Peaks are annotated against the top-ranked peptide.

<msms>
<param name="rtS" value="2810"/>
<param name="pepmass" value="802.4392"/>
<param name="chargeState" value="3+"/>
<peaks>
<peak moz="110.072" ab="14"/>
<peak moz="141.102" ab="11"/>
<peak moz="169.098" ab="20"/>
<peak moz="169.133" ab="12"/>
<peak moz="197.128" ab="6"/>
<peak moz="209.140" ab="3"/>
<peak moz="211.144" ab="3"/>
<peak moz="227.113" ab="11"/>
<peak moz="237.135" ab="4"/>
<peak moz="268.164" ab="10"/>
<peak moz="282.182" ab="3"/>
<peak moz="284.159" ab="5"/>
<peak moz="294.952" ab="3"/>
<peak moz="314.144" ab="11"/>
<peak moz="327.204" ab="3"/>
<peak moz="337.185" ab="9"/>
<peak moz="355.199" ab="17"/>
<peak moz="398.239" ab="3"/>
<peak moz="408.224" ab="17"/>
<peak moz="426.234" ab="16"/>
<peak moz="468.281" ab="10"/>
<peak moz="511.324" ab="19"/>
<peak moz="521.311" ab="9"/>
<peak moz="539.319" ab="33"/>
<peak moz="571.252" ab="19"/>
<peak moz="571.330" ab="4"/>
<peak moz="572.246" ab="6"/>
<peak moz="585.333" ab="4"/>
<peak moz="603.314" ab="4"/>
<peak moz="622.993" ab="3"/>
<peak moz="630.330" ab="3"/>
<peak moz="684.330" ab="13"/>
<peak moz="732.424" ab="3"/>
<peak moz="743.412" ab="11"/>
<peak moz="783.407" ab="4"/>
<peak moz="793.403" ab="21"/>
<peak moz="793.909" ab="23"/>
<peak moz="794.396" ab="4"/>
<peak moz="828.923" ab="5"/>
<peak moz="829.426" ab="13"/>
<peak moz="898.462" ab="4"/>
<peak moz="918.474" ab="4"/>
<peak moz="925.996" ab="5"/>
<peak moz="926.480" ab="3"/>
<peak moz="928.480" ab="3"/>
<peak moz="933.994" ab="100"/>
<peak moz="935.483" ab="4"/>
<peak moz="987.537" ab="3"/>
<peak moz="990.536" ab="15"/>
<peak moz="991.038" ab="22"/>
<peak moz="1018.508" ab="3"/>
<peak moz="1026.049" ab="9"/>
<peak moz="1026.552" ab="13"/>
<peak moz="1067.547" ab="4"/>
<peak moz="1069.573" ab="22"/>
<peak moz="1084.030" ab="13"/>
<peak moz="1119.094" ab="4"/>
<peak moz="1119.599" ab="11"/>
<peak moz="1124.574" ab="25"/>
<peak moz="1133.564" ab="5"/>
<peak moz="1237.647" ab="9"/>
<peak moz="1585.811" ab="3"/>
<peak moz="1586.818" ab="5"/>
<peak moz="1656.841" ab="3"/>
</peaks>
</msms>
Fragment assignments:
y20++	933.994
b6	539.319
y13	1124.574
y17++ M+1	793.909
y21++ M+1	991.038
y23++	1069.573
y17++	793.403
b2	169.098
y6	571.252
a6	511.324
b4	355.199
b5-H2O	408.224
b5	426.234
y21++	990.536
H immonium	110.072
y7	684.330
y22++ M+1	1026.552
int PV-CO	169.133
y2	227.113
y3	314.144
a2	141.102
int PVSAL	468.281
b3	268.164
y14	1237.647
y22++	1026.049
b6-H2O	521.311
b4-H2O	337.185
int PV	197.128
y18++	828.923
int PVS	284.159
y17 M+1	1586.818
y12	1067.547
y8	783.407
y24++	1119.094
y10-H2O	935.483
y17	1585.811
y18	1656.841
int LP	211.144
int ALP	282.182
a4	327.204
a5	398.239
Best match: APVSALPLAPNHLGGGAVVLGAESHA, 99%
Modified residues: none | Molecular formula: C107H173N31O32 | Share of listed intensity explained: 83% | Cleavages seen: 15 of 25 | Protein match: Syntaxin-5 (STX5, Q13190) | Species: Homo sapiens | Precursor neutral mass: 2404.296 Da | Residues the ladder does not order: A1-P2, P7-L8, P10-H12, G15-V18, G21-E23, H25-A26

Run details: Sample from Homo sapiens. The technique used to fragment the peptides was HCD.